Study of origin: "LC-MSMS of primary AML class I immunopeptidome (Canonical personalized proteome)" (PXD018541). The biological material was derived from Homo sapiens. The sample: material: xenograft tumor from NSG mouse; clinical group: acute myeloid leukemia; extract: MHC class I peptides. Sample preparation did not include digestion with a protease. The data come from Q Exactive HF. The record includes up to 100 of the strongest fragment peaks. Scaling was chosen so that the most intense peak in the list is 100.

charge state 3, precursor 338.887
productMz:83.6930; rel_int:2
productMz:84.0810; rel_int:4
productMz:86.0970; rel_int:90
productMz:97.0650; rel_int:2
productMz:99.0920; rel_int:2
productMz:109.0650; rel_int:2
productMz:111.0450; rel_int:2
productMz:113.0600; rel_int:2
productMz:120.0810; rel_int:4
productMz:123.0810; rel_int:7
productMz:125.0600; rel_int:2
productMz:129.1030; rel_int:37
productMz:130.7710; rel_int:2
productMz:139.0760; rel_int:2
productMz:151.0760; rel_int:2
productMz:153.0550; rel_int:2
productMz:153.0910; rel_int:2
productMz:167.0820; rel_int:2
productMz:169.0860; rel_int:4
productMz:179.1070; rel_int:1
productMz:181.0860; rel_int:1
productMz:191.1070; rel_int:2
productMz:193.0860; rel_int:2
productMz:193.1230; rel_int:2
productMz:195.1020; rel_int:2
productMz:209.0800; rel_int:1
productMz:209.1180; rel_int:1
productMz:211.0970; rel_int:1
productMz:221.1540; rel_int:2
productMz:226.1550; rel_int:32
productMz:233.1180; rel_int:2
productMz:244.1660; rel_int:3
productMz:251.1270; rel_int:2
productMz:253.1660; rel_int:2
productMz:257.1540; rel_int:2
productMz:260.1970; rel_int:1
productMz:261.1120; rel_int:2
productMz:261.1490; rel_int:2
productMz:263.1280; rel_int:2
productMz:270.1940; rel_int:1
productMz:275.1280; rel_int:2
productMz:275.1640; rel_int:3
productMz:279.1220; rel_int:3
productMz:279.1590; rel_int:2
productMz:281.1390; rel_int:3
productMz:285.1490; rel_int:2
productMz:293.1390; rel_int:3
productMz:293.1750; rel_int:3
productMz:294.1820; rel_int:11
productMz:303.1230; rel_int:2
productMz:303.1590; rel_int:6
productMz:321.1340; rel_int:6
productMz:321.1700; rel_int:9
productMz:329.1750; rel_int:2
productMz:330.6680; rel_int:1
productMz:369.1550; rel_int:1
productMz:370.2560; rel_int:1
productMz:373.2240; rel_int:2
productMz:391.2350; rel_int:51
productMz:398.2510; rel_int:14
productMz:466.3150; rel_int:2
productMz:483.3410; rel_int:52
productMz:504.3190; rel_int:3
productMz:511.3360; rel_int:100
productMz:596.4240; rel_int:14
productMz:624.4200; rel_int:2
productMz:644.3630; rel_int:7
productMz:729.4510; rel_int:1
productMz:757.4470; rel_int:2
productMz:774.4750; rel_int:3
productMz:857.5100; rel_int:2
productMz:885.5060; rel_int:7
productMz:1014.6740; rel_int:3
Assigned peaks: 84.0810 (immonium K-NH3), 86.0970 (immonium L/I), 120.0810 (immonium F), 226.1550 (internal PK), 253.1660 (b2-NH3), 270.1940 (b2), 294.1820 (y2), 370.2560 (a4), 373.2240 (y3-H2O), 391.2350 (y3), 398.2510 (b4), 483.3410 (a5), 504.3190 (y4), 511.3360 (b5), 596.4240 (a6), 624.4200 (b6)
Best candidate: IRAGLIPKF [confident, 99%]
Formula: C49H83N13O10
Monoisotopic mass: 1013.6386 Da
Explained intensity: 68%
Cleavages seen: 5 of 8
Protein match: Importin subunit alpha-1 (KPNA2, P52292)
Residues: 116-124
Organism: Homo sapiens
Observed mass: 1013.639 Da
Order not fixed by the main ion series: I1-R2, A3-G4, K8-F9